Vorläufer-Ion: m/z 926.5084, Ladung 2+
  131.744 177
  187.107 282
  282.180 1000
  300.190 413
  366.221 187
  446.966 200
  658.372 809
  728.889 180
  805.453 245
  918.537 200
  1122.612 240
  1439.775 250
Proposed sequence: VSLITTDGFLFPTAELK (90%)
Mods: none | Theoretical neutral mass: 1851.0030 Da | Error: -0.4 ppm | Matched intensity: 76% | Cleavages seen: 6 of 16 | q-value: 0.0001 | From protein: Pantothenate kinase (coaA, P54556) | Taxon: Bacillus subtilis | Measured neutral mass: 1851.002 Da
Fragment assignments: 282.180 -> b(3)-H2O; 658.372 -> y(6); 300.190 -> b(3); 187.107 -> b(2); 805.453 -> y(7); 1122.612 -> y(10); 918.537 -> y(8)

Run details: organism=Bacillus subtilis subsp. subtilis str. 168. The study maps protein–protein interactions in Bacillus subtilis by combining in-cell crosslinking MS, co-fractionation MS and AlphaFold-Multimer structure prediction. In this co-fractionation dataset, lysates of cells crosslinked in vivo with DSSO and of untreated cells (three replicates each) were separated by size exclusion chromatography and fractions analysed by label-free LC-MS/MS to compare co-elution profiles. Conditions of this sample: strain: 168. Protease used: trypsin. The spectra were recorded on Q Exactive.